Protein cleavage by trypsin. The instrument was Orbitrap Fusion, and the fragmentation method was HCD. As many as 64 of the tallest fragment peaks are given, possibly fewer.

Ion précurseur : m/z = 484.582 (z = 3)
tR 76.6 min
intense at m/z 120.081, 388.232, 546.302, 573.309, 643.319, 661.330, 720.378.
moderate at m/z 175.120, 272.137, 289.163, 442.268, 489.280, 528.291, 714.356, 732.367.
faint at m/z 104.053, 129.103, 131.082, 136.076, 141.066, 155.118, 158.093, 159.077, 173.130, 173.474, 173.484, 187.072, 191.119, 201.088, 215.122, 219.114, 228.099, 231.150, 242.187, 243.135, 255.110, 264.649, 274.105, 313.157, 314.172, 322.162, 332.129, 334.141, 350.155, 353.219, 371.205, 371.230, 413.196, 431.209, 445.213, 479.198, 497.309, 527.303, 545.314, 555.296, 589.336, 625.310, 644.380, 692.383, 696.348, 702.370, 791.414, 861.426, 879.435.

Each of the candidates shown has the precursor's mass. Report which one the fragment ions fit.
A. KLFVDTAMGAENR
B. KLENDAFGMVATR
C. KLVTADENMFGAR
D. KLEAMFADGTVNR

KLEAMFADGTVNR, labeled D. Ion types: b and y; matched: 3 for A, 5 for B, 2 for C and 14 for D.

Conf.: 0.99
Peaks accounted for:
y1 175.120
y2 289.163
y3 388.232
y4 489.280
y5 546.302
y6 661.330
y7 732.367
y8 879.435
b2 242.187
b3 371.230
b4 442.268
b5 573.309
b6 720.378
b7 791.414
y1-NH3 158.093
y2-NH3 272.137
y3-NH3 371.205
y5-H2O 528.291
y5-H2O++ 264.649
y6-H2O 643.319
y6-H2O++ 322.162
y7-H2O 714.356
y8-H2O 861.426
b3-H2O 353.219
b5-H2O 555.296
b6-H2O 702.370
b8-NH3++ 445.213
a5 545.314
a6 692.383
internal GT-CO 131.082
internal GT-H2O 141.066
internal GT 159.077
internal AD 187.072
internal FA-CO 191.119
internal EA 201.088
internal FA 219.114
internal LE 243.135
internal DGT 274.105
internal LEA 314.172
internal EAM 332.129
internal FAD 334.141
internal AMF 350.155
internal EAMF 479.198
imm M 104.053
imm F 120.081